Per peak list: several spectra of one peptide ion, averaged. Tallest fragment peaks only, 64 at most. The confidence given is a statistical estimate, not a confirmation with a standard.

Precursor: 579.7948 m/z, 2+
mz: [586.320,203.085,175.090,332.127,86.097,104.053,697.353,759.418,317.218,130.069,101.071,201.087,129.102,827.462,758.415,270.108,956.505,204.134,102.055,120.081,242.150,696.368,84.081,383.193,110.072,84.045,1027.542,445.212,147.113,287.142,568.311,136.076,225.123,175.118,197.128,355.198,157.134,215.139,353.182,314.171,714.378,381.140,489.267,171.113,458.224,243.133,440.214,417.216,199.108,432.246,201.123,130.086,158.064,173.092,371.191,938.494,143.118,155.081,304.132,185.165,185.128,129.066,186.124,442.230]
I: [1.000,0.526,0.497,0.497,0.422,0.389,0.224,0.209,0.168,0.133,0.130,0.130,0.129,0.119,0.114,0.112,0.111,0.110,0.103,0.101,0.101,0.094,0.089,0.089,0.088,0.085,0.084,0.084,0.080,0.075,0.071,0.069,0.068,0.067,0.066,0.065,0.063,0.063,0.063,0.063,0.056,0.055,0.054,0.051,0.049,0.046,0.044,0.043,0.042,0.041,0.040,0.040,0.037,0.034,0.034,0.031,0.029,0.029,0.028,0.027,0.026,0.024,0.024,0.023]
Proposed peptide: MAELQPGDLGK [very high]
Elemental formula: C49H83N13O17S
Theoretical neutral mass: 1157.5751 Da
Source protein: Ketol-acid reductoisomerase (NADP(+)) (ilvC, P05793)
Position in protein: 436-446
Taxon: Escherichia coli
Stretches of unproven order: none
Assignments:
m/z 147.113: y(1)
m/z 204.134: y(2)
m/z 317.218: y(3)
m/z 432.246: y(4)
m/z 489.267: y(5)
m/z 586.320: y(6)
m/z 714.378: y(7)
m/z 827.462: y(8)
m/z 956.505: y(9)
m/z 1027.542: y(10)
m/z 203.085: b(2)
m/z 332.127: b(3)
m/z 445.212: b(4)
m/z 129.102: y(1)-H2O
m/z 130.086: y(1)-NH3
m/z 186.124: y(2)-H2O
m/z 568.311: y(6)-H2O
m/z 696.368: y(7)-H2O
m/z 697.353: y(7)-NH3
m/z 938.494: y(9)-H2O
m/z 175.090: a(2)
m/z 304.132: a(3)
m/z 417.216: a(4)
m/z 143.118: LG-CO internal
m/z 155.081: PG internal
m/z 171.113: LG internal
m/z 173.092: AE-CO internal
m/z 201.087: AE internal
m/z 215.139: EL-CO internal
m/z 225.123: EL-H2O internal
m/z 242.150: LQ internal
m/z 243.133: EL internal
m/z 270.108: PGD internal
m/z 314.171: AEL internal
m/z 353.182: ELQ-H2O internal
m/z 371.191: ELQ internal
m/z 383.193: PGDL internal
m/z 440.214: PGDLG internal
m/z 442.230: AELQ internal
m/z 84.045: imm E-H2O
m/z 84.081: imm K-NH3
m/z 86.097: imm L/I
m/z 101.071: imm Q
m/z 102.055: imm E
m/z 104.053: imm M

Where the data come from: Derived from Escherichia coli. Fragmentation used: HCD.